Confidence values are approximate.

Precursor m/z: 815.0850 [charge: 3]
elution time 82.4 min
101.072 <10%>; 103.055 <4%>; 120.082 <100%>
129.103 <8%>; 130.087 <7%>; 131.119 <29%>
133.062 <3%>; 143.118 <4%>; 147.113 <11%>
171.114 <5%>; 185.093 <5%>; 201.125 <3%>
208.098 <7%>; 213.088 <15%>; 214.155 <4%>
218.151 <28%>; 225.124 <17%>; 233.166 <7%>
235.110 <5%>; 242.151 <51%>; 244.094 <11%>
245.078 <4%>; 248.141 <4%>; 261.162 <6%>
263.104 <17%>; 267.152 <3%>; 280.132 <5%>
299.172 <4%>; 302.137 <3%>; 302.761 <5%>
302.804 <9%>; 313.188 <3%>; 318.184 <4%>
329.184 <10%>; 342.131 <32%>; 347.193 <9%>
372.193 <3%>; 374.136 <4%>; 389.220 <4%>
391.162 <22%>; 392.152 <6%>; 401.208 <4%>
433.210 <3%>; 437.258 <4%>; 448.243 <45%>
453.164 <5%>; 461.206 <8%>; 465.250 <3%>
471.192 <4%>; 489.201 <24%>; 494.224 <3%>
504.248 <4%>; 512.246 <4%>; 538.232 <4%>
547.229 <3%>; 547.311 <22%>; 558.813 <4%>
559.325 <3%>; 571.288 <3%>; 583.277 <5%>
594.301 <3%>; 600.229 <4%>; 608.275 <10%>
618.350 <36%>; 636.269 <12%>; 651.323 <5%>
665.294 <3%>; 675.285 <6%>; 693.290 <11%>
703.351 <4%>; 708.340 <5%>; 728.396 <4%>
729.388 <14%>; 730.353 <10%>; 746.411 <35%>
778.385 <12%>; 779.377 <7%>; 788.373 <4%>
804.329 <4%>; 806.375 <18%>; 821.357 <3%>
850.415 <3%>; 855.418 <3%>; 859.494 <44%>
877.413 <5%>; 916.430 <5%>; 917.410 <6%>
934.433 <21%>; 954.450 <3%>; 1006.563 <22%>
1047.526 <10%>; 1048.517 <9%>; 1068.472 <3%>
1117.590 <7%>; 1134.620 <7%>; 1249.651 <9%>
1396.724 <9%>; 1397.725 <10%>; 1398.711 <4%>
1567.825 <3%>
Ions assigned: y1 147.113, y2 218.151, y3 347.193, y4 448.243, y5 547.311, y6 618.350, y7 746.411, y8 859.494, y9 1006.563, y10 1134.620, y11 1249.651, y12 1396.724, b2 242.151, b5 583.277, b6 730.353, b7 877.413, b8 934.433, b9 1047.526, y1-H2O 129.103, y1-NH3 130.087, y2-NH3 201.125, y3-H2O 329.184, y7-H2O 728.396, y7-NH3 729.388, y10-NH3 1117.590, y10-H2O²⁺ 558.813, b2-NH3 225.124, b8-H2O 916.430, b8-NH3 917.410, a2 214.155, internal GI-CO 143.118, internal GI 171.114, internal PD-CO 185.093, internal PD 213.088, internal IF-CO 233.166, internal FD-CO 235.110, internal DQ 244.094, internal DE 245.078, internal IF 261.162, internal FD 263.104, internal QAV 299.172, internal TEA 302.137, internal LQA 313.188, internal FGI 318.184, internal PDE 342.131, internal QFL 389.220, internal FDQ 391.162, internal AVTE 401.208, internal GIFD 433.210, internal FFGI 465.250, internal PDEF 489.201, internal IFDQ 504.248, internal FDQF 538.232, internal PDEFF 636.269, internal PDEFFG 693.290, immonium Q 101.072, immonium F 120.082, y12 13C 1397.725
Match: IQPDEFFGIFDQFLQAVTEAK
Probability: 99%
Formula: C115H167N25O34; Calculated monoisotopic mass: 2442.2107 Da; Precursor mass error: +9.2 ppm; Protein: Disheveled-associated activator of morphogenesis 1 (Daam1, A0A8I6GM04); Observed mass: 2442.233 Da; Order not fixed by the main ion series: I1-Q2, P3-E5

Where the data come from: Species listed for the study: Mus musculus and Rattus norvegicus. Protease used: trypsin. Frag. method: HCD.